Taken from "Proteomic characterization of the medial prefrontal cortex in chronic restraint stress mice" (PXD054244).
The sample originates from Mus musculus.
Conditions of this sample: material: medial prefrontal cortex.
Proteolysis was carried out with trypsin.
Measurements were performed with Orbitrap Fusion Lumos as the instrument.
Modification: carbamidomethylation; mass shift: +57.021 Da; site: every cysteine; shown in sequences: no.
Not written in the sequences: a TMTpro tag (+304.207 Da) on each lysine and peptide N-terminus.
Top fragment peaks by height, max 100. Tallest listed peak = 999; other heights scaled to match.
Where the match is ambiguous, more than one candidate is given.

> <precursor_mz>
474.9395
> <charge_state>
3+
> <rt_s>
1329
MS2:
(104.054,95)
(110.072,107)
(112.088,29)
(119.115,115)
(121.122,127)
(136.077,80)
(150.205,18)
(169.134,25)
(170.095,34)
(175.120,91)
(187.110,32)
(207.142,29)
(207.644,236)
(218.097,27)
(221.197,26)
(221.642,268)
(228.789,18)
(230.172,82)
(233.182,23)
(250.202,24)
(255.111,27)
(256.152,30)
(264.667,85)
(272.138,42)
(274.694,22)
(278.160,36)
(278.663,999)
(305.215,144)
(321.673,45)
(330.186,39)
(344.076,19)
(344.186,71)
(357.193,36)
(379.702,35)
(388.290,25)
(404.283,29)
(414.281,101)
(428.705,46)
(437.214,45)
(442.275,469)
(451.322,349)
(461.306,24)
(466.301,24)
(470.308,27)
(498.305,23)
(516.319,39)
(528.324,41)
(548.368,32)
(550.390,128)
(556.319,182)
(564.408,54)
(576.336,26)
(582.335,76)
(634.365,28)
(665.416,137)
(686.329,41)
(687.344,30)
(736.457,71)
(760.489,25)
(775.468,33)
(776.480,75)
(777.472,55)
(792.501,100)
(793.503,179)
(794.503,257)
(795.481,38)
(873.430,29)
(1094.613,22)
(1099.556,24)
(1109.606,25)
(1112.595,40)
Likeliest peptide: HNMADVK
Match confidence: very high
Other possibilities: nothing close
Elemental formula: C49[13C]14H105N13[15N]4O17S
Precursor mass error: +1.4 ppm
Bonds covered: 6 of 6
Organism: Mus musculus
Precursor neutral mass: 1421.797 Da
Matched peaks: 104.054 is immonium M, 110.072 is immonium H, 221.642 is b1^2, 278.663 is b2^2, 305.215 is tag ion, 344.186 is b3^2, 379.702 is b4^2, 414.281 is a1, 428.705 is b5-NH3^2, 437.214 is b5^2, 442.275 is b1, 451.322 is y1, 528.324 is a2, 550.390 is y2, 556.319 is b2, 665.416 is y3, 736.457 is y4, 873.430 is b5